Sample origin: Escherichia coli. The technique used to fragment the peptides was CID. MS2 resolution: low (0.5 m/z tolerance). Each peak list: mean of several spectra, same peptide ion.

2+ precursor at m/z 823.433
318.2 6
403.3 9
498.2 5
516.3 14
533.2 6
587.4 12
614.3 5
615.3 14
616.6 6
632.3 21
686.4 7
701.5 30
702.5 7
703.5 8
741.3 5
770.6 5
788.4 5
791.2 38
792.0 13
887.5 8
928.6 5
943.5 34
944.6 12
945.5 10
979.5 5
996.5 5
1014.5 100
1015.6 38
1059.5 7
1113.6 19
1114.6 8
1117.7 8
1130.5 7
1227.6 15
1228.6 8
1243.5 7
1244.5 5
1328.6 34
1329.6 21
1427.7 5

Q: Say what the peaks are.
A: y3 +VER 403.3 | y4 +L 516.3 | y5 +A 587.4 | y6 +N 701.5 | y8 +EL 943.5 | y9 +A 1014.5 | y10 +V 1113.6 | y11 +N 1227.6 | y12 +T 1328.6 | y13 +V 1427.7 | b3 +M[Oxidation]AV 318.2 | b5 +TN 533.2 | b6 +V 632.3 | b7 +A 703.5 | b9 +EL 945.5 | b10 +N 1059.5 | b11 +A 1130.5 | b12 +L 1243.5 | y4-H2O 498.2 | y9-H2O 996.5 | b6-H2O 614.3 | b6-NH3 615.3 | b7-NH3 686.4 | y6+i 702.5 | y8+i 944.6 | y9+i 1015.6 | y10+i 1114.6 | y11+i 1228.6 | b12+i 1244.5 | y12+i 1329.6

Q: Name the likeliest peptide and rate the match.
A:
1) M[Oxidation]AVTNVAELNALVER | 99%

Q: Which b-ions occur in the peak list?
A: b3, b5, b6, b7, b9, b10, b11 and b12.

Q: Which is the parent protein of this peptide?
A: Bifunctional aldehyde-alcohol dehydrogenase AdhE (adhE, P0A9Q7), residues 1 to 15.

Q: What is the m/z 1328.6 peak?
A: That's y12 at m/z 1328.6, in other words the last 12 residues (TNVAELNALVER), charge 1+.